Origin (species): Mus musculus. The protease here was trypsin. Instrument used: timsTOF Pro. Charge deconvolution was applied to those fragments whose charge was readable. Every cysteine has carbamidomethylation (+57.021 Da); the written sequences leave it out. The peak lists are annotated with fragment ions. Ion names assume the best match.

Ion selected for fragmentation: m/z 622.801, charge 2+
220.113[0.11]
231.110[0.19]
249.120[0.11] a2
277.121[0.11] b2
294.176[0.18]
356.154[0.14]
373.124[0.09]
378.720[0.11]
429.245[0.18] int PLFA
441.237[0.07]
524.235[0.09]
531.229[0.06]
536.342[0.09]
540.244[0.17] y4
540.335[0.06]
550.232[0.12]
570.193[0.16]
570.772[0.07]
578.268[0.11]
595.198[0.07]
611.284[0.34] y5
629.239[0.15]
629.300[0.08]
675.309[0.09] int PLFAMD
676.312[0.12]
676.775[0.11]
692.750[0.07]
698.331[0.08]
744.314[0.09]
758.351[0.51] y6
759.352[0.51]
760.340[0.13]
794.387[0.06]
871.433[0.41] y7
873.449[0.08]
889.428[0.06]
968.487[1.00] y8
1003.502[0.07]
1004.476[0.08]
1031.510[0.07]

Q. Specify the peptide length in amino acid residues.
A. Its length is 10 residues.

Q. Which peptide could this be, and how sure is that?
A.
1) EFPLFAMDFK, very high, 99%

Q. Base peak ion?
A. What appears at m/z 968.487 is y8, namely the last 8 residues (PLFAMDFK), charge 1+.

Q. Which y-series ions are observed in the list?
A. y4, y5, y6, y7 and y8.

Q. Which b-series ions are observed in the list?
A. b2.